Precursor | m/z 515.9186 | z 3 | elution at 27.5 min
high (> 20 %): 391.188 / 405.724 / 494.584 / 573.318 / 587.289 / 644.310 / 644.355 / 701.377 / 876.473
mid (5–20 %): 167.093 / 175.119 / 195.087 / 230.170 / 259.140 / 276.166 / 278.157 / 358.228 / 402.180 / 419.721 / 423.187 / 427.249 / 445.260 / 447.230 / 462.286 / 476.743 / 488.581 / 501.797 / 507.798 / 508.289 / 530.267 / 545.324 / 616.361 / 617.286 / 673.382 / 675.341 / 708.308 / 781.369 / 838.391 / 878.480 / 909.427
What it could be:
1. (tmt)-GASQAGHGGM(ox)GNTR	99%
Mods: a TMT 6/10/11-plex tag on the N-terminus and oxidation on M10 | Elemental formula: C57[13C]4H101N22[15N]O22S | Bond coverage: 10 of 13 | Species: Drosophila melanogaster | Neutral mass: 1544.734 Da | Residues whose order the peaks leave open: G1-A2, G11-N12
Peaks accounted for: internal GH-CO at 167.093, y1+ at 175.119, internal GH at 195.087, cleaved tag at 230.170, y2-NH3+ at 259.140, y2+ at 276.166, b2+ at 358.228, y8-CH4SO++ at 391.188, b7++ at 419.721, y8++ at 423.187, b3-H2O+ at 427.249, b3+ at 445.260, y4+ at 447.230, b9++ at 476.743, precursor-CH4SO+++ at 494.584, y5-CH4SO+ at 530.267, a4+ at 545.324, b4+ at 573.318, y6-CH4SO+ at 587.289, a5+ at 616.361, y7-CH4SO+ at 644.310, b5+ at 644.355, a6+ at 673.382, b6+ at 701.377, y7+ at 708.308, y8-CH4SO+ at 781.369, y9-CH4SO+ at 838.391, y10-CH4SO+ at 909.427

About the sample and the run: organism=Drosophila melanogaster. Sample conditions: run type: fraction series; strain: w1118; material: thorax (skeletal muscle), male; mixed conditions: age 1 week and 8 weeks; fraction: 6. Digestion of the proteins employed trypsin. Fragment spectra were generated by HCD and measured on Orbitrap Fusion.